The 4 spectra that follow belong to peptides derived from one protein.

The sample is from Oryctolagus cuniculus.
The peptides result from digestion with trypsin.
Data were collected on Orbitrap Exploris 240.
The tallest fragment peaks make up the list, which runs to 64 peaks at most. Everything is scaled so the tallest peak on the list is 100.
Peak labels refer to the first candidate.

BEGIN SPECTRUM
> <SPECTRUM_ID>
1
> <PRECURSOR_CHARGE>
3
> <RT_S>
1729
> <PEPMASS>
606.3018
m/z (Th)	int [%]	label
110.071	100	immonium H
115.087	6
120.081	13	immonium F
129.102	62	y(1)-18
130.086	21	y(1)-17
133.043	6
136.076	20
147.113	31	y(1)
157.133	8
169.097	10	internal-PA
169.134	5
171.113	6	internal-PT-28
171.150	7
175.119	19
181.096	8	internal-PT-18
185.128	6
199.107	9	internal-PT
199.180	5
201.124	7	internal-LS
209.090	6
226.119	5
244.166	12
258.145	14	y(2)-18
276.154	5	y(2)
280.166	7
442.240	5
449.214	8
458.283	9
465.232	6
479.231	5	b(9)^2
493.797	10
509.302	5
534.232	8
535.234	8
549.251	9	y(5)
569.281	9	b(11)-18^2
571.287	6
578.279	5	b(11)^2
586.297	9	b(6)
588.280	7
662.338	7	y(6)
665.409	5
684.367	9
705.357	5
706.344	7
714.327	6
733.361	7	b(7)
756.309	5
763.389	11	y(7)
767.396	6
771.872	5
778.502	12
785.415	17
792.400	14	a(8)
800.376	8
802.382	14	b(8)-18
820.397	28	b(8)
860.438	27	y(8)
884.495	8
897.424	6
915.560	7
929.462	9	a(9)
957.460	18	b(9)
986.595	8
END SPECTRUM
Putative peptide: RSPASSFSHPTLSGEEK
How sure: very high, 99%
Probable co-eluting peptide: EPVVTLEGHTK (2+), giving 442.240 [y(4)], 571.287 [y(5)], 684.367 [y(6)], 785.415 [y(7)]

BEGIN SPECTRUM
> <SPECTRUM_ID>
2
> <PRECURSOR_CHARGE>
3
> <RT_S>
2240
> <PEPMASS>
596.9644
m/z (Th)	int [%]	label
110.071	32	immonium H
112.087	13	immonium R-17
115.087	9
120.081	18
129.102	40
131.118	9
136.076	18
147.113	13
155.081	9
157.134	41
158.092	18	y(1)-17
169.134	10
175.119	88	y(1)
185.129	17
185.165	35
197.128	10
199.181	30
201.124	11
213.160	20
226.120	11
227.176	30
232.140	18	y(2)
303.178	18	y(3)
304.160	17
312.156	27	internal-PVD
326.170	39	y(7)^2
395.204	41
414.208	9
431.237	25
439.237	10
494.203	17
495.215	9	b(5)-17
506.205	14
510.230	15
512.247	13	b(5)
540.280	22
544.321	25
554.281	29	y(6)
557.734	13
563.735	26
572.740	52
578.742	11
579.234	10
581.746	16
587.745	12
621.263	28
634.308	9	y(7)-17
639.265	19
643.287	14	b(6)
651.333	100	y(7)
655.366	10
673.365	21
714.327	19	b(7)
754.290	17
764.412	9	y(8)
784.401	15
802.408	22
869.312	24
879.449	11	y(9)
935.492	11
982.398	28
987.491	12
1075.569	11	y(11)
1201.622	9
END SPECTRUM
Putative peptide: SPQAQMAPVDIPGGHAGR
How sure: very high, 99%

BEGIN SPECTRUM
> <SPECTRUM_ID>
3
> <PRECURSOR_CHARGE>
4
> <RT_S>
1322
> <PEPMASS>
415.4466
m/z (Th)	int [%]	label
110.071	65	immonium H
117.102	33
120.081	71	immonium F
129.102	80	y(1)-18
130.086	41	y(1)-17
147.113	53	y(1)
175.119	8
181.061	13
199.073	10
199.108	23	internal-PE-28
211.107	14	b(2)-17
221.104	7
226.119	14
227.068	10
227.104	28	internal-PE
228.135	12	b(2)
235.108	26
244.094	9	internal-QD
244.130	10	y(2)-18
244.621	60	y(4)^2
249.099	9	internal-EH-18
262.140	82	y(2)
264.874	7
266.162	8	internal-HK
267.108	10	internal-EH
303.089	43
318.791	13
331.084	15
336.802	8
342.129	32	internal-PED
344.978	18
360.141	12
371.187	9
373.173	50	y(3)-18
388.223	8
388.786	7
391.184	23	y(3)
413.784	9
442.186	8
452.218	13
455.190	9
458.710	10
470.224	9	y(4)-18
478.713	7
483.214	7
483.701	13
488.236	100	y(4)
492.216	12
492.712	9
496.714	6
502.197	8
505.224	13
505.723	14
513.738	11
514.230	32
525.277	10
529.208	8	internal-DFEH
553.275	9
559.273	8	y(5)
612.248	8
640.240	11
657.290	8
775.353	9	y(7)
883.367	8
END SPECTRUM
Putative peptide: VQDFEHKDTAPEDK
How sure: very high, 99%

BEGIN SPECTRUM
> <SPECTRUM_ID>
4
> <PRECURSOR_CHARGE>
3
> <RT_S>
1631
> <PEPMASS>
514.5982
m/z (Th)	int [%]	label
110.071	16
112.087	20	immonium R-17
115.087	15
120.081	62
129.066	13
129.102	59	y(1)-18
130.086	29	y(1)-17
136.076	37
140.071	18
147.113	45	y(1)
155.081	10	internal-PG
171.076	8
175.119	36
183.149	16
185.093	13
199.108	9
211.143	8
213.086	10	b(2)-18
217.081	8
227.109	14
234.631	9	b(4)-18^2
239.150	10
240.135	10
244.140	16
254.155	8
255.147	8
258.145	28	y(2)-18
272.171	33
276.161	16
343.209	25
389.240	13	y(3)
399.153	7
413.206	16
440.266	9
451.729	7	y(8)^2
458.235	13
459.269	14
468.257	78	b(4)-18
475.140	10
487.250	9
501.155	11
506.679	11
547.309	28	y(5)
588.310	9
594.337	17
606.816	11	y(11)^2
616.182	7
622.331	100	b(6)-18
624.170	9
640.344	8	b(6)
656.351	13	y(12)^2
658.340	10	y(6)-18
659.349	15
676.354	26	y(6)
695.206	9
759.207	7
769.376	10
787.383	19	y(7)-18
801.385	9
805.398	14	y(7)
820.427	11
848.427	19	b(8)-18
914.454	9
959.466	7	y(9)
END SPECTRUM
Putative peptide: ETVRPGPEEGTLEK
How sure: very high, 99%

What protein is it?
Microtubule associated protein 1A (MAP1A, G1SNP7).